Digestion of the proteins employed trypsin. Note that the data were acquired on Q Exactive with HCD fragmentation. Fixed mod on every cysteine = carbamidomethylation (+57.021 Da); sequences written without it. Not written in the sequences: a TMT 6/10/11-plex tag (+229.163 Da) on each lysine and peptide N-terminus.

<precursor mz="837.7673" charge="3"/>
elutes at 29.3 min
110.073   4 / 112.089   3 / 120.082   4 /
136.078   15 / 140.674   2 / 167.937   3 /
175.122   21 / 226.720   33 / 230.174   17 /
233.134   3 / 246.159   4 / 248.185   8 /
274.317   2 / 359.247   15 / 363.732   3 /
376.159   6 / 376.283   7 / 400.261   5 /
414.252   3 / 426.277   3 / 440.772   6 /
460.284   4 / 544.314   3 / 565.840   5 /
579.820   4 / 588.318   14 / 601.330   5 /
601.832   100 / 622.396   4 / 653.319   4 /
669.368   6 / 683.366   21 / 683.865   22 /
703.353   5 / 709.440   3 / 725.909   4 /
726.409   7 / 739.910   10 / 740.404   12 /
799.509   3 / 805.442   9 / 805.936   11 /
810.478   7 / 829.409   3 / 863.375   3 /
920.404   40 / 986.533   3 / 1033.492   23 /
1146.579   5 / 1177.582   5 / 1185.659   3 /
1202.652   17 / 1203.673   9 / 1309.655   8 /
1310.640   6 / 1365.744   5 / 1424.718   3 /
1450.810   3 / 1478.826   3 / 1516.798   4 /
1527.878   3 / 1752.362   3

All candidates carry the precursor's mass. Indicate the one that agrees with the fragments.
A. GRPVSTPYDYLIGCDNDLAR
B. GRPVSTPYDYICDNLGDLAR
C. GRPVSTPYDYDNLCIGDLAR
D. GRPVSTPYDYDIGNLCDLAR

Option A.

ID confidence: near certain
Explained peaks:
| m/z | ion |
|---|---|
| 112.089 | R-NH3 immonium |
| 136.078 | Y immonium |
| 175.122 | y_1 |
| 230.174 | cleaved tag |
| 246.159 | y_2 |
| 359.247 | y_3 |
| 363.732 | b_5²⁺ |
| 376.159 | int(PYD) |
| 414.252 | b_6²⁺ |
| 426.277 | b_2-NH3 |
| 544.314 | b_8²⁺ |
| 588.318 | y_5 |
| 601.832 | b_9²⁺ |
| 622.396 | b_4-NH3 |
| 683.366 | b_10²⁺ |
| 683.865 | b_10²⁺ 13C |
| 703.353 | y_6 |
| 709.440 | b_5-NH3 |
| 739.910 | b_11²⁺ |
| 740.404 | b_11²⁺ 13C |
| 810.478 | b_6-NH3 |
| 863.375 | y_7 |
| 920.404 | y_8 |
| 1033.492 | y_9 |
| 1146.579 | y_10 |
| 1202.652 | b_9 |
| 1203.673 | b_9 13C |
| 1309.655 | y_11 |
| 1310.640 | y_11 13C |
| 1365.744 | b_10 |
| 1450.810 | a_11 |
| 1478.826 | b_11 |